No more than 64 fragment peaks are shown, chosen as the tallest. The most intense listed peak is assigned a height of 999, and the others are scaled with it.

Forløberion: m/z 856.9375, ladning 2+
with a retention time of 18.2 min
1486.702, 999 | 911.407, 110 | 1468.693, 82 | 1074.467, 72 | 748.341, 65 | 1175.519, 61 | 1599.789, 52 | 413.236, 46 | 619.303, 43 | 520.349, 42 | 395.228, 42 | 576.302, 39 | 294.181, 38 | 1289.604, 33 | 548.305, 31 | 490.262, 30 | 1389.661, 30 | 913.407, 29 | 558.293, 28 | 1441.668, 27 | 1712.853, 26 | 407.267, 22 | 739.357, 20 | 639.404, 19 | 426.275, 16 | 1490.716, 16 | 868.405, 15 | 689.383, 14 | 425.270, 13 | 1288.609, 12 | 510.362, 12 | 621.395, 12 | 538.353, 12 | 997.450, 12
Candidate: LLPTITYYEENQTK - very high, 99%
Formula: C78H121N17O26 | Precursor error: -3.7 ppm | Share of listed intensity explained: 84% | Bond coverage: 10 of 13 | Order taken from the database: N11-K14
Peaks accounted for: 407.267 [b4-H2O] | 413.236 [int(PTIT)] | 425.270 [b4] | 490.262 [y4] | 510.362 [a5] | 520.349 [b5-H2O] | 538.353 [b5] | 576.302 [int(PTITY)] | 619.303 [y5] | 621.395 [b6-H2O] | 639.404 [b6] | 748.341 [y6] | 911.407 [y7] | 1074.467 [y8] | 1175.519 [y9] | 1288.609 [y10] | 1389.661 [y11] | 1468.693 [y12-H2O] | 1486.702 [y12] | 1599.789 [y13]

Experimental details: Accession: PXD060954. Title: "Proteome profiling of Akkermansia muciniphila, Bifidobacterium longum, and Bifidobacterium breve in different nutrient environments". Biological source: Akkermansia muciniphila ATCC BAA-835. Sample details: strain: ATCC BAA-835; treatment: monoculture; medium: BHI base medium; material: cell pellet; time: 24 h. Peptides were produced with trypsin as the protease. Acquisition was done on timsTOF Pro.